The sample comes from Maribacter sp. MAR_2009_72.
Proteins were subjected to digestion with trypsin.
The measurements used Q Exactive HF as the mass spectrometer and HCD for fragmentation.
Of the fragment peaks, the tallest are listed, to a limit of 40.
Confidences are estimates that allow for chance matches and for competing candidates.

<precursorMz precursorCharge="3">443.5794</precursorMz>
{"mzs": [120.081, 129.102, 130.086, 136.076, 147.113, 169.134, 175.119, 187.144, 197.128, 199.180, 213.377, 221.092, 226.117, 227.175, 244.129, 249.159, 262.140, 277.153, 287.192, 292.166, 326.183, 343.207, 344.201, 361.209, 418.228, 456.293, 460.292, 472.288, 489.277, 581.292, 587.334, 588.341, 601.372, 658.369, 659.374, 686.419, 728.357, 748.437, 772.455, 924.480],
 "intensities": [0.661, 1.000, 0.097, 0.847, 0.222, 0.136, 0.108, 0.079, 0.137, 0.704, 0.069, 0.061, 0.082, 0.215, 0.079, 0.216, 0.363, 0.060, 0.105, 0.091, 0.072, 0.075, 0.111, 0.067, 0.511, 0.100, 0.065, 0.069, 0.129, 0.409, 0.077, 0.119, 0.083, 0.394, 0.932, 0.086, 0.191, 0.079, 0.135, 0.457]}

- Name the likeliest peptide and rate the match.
  1. LYKPVFYGVDK | high

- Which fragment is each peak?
  129.102 = y1-H2O, 136.076 = Y immonium, 120.081 = F immonium, 418.228 = y4, 924.480 = y8, 581.292 = y5, 262.140 = y2, 147.113 = y1, 249.159 = a2, 728.357 = y6, 197.128 = int. PV, 169.134 = int. PV-CO, 130.086 = y1-NH3, 292.166 = int. YK, 601.372 = b5, 244.129 = y2-H2O, 748.437 = b6, 472.288 = int. KPVF, 361.209 = y3, 221.092 = int. YG, 277.153 = b2
Probable co-eluting peptide: IIAMIPAR/2 at m/z 442.77, with 175.119 = y1, 227.175 = b2, 343.207 = y3, 456.293 = y4, 587.334 = y5, 658.369 = y6